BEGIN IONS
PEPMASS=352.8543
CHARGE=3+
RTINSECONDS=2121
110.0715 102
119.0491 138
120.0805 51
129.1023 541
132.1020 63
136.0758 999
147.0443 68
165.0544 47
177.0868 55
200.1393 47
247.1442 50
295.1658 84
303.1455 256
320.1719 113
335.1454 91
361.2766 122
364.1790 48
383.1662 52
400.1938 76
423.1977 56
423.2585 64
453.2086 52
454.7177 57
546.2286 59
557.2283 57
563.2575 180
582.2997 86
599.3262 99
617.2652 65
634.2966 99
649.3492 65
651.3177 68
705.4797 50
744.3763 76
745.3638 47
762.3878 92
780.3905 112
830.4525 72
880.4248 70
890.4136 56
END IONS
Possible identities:
#1 YRQDAKYL, 0.99
Mods: none
Monoisotopic mass: 1055.5400 Da
Bonds covered: 5 of 7
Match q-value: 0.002
Order taken from the database: Y1-R2, Q3-D4
What each peak is:
132.1020 → y1
136.0758 → imm Y
200.1393 → internal AK
295.1658 → y2
303.1455 → b2-NH3
320.1719 → b2
400.1938 → internal RQD
423.2585 → y3
454.7177 → b7-NH3^2
546.2286 → b4-NH3
563.2575 → b4
617.2652 → b5-NH3
634.2966 → b5
744.3763 → b6-H2O
745.3638 → b6-NH3
762.3878 → b6

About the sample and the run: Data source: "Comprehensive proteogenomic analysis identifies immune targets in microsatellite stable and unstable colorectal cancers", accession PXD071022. The origin of the sample is Homo sapiens. Recorded for this sample: material: primary tumor tissue (colon); clinical group: colorectal adenocarcinoma; extract: HLA class I peptides (W6/32 immunoprecipitation). The analysis was done without digesting the sample with a protease. Instrument = Orbitrap Ascend.